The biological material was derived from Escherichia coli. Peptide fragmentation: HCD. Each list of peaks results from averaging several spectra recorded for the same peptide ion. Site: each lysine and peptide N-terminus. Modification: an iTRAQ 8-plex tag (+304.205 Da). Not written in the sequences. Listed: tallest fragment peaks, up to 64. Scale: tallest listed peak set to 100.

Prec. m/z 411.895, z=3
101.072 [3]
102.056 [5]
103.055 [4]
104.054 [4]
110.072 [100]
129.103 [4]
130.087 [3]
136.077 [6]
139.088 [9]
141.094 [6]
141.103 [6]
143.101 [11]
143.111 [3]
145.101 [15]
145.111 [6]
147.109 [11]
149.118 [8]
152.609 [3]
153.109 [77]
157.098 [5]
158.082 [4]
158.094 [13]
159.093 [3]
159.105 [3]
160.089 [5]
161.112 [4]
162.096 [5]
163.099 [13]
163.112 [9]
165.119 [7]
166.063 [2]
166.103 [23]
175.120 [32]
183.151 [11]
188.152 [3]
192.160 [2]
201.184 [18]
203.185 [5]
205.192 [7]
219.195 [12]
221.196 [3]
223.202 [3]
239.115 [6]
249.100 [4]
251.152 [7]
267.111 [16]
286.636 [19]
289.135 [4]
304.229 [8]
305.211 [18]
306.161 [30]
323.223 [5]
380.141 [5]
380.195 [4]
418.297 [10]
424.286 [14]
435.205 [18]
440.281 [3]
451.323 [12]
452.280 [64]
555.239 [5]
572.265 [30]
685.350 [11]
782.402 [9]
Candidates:
1. FPLHEMR [confident]
Modified residues: only the fixed ones
Chemical formula: C49[13C]7H88N15[15N]O13S
Matched intensity: 53%
Identified fragments: 102.056 E immonium, 104.054 M immonium, 110.072 H immonium, 158.094 y1-NH3, 175.120 y1, 239.115 HE-CO internal, 249.100 HE-H2O internal, 251.152 LH internal, 267.111 HE internal, 286.636 y4^2, 289.135 y2-NH3, 305.211 tag ion, 306.161 y2, 380.195 LHE internal, 424.286 a1, 435.205 y3, 452.280 b1, 555.239 y4-NH3, 572.265 y4, 685.350 y5, 782.402 y6